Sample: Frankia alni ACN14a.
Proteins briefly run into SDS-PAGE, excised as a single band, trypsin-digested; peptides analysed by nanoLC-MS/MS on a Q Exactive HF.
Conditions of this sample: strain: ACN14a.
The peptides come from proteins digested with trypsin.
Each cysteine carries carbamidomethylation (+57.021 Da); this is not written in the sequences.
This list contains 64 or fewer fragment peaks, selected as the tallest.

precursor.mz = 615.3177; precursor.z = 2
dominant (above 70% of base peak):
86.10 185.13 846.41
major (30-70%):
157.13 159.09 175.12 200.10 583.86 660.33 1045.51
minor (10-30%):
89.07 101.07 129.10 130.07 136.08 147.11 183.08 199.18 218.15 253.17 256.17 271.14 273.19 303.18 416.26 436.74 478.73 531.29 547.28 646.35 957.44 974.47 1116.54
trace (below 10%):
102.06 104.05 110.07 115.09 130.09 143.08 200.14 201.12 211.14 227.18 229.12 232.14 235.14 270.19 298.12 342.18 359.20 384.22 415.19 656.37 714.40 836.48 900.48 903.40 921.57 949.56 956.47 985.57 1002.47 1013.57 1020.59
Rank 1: LAAQWEDIQR, high, 99%
Modified residues: none | Bond coverage: 9 of 9 | Taxon: Frankia alni | Measured neutral mass: 1228.621 Da | Residues the ladder does not order: none
Annotation:
ion	m/z
y(1) +R	175.12
y(2) +Q	303.18
y(3) +I	416.26
y(4) +D	531.29
y(5) +E	660.33
y(6) +W	846.41
y(7) +Q	974.47
y(8) +A	1045.51
y(9) +A	1116.54
b(2) +LA	185.13
b(3) +A	256.17
b(4) +Q	384.22
y(6)-NH3^2	415.19
y(7)-H2O	956.47
y(7)-NH3	957.44
y(7)-H2O^2	478.73
a(2)	157.13
int. AA-CO	115.09
int. AA	143.08
int. AQ	200.10
int. DI-CO	201.12
int. DI	229.12
int. AAQ	271.14
imm. L/I	86.10
imm. Q	101.07
imm. E	102.06
imm. W	159.09